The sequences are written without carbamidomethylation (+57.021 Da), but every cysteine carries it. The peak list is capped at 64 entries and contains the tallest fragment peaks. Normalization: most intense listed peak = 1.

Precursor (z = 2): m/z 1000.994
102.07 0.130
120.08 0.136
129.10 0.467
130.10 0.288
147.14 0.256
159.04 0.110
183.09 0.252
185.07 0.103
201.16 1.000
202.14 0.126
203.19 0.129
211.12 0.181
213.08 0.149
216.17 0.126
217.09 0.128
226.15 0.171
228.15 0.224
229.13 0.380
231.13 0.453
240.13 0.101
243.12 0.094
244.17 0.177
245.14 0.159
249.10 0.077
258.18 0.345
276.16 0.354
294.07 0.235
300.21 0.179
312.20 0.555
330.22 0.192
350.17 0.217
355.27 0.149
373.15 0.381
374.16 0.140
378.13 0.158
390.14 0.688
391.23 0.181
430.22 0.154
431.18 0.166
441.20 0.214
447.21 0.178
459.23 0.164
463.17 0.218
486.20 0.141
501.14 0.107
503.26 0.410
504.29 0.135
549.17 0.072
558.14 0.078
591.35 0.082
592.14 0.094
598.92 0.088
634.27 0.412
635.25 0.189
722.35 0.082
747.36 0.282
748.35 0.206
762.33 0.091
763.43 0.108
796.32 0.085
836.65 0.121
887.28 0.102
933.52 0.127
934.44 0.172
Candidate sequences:
1. EVTEFGNKYWLMLNEK 99%
Calculated mass: 1999.9713 Da; Bonds covered: 11 of 15; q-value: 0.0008; Precursor neutral mass: 1999.973 Da
Interpreted peaks: y1 +K at 147.14 | y2 +E at 276.16 | y3 +N at 390.14 | y4 +L at 503.26 | y5 +M at 634.27 | y6 +L at 747.36 | y7 +W at 933.52 | y8++ +Y at 549.17 | y13++ at 836.65 | b2 +EV at 229.13 | b3 +T at 330.22 | b4 +E at 459.23 | y1-H2O at 129.10 | y2-H2O at 258.18 | y3-NH3 at 373.15 | y4-NH3 at 486.20 | b2-H2O at 211.12 | b3-H2O at 312.20 | b4-H2O at 441.20 | a1 at 102.07 | a2 at 201.16 | a4 at 431.18 | imm. F at 120.08 | imm. W at 159.04 | y3-NH3 M+1 at 374.16 | y3 M+1 at 391.23 | y4 M+1 at 504.29

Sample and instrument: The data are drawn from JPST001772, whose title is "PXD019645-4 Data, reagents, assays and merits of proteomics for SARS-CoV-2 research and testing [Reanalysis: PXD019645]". The proteins underwent trypsin digestion. Recorded on Orbitrap Fusion Lumos. Fragments were measured at unit resolution, so match them within 0.5 m/z.